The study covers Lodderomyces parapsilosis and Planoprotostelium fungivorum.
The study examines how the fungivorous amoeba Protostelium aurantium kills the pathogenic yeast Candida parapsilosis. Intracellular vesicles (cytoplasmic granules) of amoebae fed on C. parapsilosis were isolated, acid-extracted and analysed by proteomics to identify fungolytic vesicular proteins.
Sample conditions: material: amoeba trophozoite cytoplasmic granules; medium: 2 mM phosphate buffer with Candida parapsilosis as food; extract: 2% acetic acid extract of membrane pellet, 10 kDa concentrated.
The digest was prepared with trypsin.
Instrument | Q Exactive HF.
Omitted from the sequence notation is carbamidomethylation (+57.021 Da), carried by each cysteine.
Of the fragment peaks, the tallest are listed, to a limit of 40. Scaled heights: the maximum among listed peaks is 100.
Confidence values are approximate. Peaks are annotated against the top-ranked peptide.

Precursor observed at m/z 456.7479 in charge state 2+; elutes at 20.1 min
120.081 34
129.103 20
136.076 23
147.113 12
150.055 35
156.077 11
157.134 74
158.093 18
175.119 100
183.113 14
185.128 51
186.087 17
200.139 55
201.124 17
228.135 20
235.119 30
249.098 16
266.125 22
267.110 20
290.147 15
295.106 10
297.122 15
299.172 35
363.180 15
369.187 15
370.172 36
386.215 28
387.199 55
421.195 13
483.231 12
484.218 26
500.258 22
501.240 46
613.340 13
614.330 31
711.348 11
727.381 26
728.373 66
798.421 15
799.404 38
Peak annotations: 175.119 = y1 +R, 290.147 = y2 +D, 387.199 = y3 +P, 501.240 = y4 +N, 614.330 = y5 +I, 728.373 = y6 +N, 799.404 = y7 +A, 185.128 = b2 +LA, 299.172 = b3 +N, 158.093 = y1-NH3, 369.187 = y3-H2O, 370.172 = y3-NH3, 483.231 = y4-H2O, 484.218 = y4-NH3, 711.348 = y6-NH3, 157.134 = a2, 186.087 = int AN, 200.139 = int NI-CO, 228.135 = int NI
Possible identities:
1) LANINPDR	confident
Mods: none
Molecular formula: C38H65N13O13
Error: -1.3 ppm
Matched intensity: 64%
Cleavages seen: 7 of 7